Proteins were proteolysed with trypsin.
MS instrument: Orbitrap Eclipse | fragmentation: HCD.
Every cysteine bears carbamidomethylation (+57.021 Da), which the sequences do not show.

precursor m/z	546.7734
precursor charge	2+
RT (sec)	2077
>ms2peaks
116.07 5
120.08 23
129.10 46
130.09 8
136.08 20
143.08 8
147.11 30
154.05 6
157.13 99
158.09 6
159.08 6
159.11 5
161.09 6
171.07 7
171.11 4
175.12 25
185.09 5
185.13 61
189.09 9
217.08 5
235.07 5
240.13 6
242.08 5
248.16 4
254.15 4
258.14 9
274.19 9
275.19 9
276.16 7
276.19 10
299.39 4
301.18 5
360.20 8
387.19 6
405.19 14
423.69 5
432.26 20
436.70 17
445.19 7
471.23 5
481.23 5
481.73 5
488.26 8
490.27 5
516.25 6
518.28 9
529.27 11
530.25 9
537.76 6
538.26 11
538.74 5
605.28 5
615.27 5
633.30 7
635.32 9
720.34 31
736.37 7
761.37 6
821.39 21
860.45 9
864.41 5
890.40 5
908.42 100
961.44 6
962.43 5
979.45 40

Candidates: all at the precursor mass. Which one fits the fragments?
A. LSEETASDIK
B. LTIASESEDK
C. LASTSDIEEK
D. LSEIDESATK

LASTSDIEEK, listed as C. The b and y ion matches total 2 for A, 2 for B, 10 for C and 3 for D.

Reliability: 99%
Ions assigned:
  147.11 y1+
  276.16 y2+
  405.19 y3+
  518.28 y4+
  633.30 y5+
  720.34 y6+
  821.39 y7+
  908.42 y8+
  979.45 y9+
  185.13 b2+
  129.10 y1-H2O+
  130.09 y1-NH3+
  258.14 y2-H2O+
  387.19 y3-H2O+
  890.40 y8-H2O+
  961.44 y9-H2O+
  962.43 y9-NH3+
  481.23 y9-H2O++
  254.15 b3-H2O+
  157.13 a2+
  537.76 p-H2O++
  538.26 p-NH3++
  159.08 internal AS
  161.09 internal ST-CO
  171.07 internal ST-H2O
  189.09 internal ST